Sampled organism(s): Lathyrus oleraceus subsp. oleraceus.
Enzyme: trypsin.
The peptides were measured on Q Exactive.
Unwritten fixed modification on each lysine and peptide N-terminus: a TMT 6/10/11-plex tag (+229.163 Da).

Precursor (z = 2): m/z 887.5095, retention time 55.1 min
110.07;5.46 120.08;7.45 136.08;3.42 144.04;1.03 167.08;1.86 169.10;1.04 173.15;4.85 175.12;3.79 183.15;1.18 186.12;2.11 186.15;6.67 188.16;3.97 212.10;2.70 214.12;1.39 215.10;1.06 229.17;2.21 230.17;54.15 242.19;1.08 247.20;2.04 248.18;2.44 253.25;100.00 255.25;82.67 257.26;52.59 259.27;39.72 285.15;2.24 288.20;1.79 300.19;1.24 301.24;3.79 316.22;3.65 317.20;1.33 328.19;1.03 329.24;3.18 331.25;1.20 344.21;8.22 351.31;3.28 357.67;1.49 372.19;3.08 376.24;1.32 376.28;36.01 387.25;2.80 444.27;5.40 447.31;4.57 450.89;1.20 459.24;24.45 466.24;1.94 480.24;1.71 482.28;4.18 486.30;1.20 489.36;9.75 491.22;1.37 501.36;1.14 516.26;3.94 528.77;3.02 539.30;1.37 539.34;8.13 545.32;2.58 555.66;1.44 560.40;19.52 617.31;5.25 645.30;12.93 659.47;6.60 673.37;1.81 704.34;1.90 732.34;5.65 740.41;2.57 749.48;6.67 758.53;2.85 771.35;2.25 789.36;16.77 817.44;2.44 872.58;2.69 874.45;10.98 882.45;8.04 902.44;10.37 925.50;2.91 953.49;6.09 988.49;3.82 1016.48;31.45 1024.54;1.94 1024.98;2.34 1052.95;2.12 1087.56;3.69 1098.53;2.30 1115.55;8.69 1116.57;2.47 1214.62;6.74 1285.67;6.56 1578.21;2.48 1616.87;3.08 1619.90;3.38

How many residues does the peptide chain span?
Number of residues: 13.

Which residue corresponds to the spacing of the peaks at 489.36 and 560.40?
Spacing 71.04 -> alanine (A), residue mass 71.04.

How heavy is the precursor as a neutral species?
Evaluating 2 × (m/z − 1.00728) gives 1773.004 Da.

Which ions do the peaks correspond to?
230.17 [tag ion]; 285.15 [internal GLN]; 316.22 [a1]; 344.21 [b1]; 372.19 [internal SGLN]; 376.28 [y1]; 459.24 [b2]; 489.36 [y2]; 516.26 [b3]; 560.40 [y3]; 617.31 [a4]; 645.30 [b4]; 659.47 [y4]; 704.34 [a5]; 732.34 [b5]; 758.53 [y5]; 771.35 [b6-H2O]; 789.36 [b6]; 872.58 [y6]; 874.45 [a7]; 902.44 [b7]; 988.49 [a8]; 1016.48 [b8]; 1087.56 [a9]; 1098.53 [b9-NH3]; 1115.55 [b9]; 1214.62 [b10]; 1285.67 [b11]

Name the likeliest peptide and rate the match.
NDGESGLNVVAIK
Confidence in the match: 99%

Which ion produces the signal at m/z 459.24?
m/z 459.24 is due to b2, that is, the first 2 residues (ND), charge 1+.